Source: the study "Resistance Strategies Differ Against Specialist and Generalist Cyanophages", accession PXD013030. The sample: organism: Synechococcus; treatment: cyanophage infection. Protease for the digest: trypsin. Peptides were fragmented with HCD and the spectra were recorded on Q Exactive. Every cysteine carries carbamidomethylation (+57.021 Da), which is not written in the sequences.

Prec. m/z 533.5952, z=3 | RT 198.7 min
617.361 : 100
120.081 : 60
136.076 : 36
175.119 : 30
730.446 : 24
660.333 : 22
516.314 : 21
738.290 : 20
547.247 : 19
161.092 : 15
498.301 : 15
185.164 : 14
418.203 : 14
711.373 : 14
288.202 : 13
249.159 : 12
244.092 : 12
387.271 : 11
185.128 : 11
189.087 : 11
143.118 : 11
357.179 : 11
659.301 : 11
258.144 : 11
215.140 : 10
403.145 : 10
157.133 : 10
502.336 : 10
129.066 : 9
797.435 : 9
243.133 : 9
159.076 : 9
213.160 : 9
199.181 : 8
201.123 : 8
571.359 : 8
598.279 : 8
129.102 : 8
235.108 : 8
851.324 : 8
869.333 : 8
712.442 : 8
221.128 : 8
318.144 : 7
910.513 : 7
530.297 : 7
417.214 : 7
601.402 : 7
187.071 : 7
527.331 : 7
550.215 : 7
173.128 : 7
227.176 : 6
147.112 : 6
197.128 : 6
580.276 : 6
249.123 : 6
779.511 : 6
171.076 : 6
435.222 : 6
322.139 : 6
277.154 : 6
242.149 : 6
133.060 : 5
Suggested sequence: TSFTGEDMLTT(fo)VLR
Reliability: 90%
Not ruled out: nothing close
Formula: C68H111N17O25S; Calculated monoisotopic mass: 1597.7658 Da; Precursor error: -1.3 ppm; Bonds covered: 8 of 13; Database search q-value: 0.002; Order taken from the database: T1-S2, F3-D7
Fragment ions: 617.361 -> y5; 120.081 -> imm(F); 175.119 -> y1; 730.446 -> y6; 516.314 -> y4; 738.290 -> b7; 161.092 -> a2; 498.301 -> y4-H2O; 185.164 -> int VL-CO; 288.202 -> y2; 387.271 -> y3; 189.087 -> b2; 215.140 -> int LT; 403.145 -> int TGED; 159.076 -> int TG; 213.160 -> int VL; 235.108 -> int SF; 851.324 -> b8-H2O; 869.333 -> b8; 221.128 -> int FT-CO; 318.144 -> b3-H2O; 187.071 -> int GE; 197.128 -> int LT-H2O; 249.123 -> int FT; 171.076 -> b2-H2O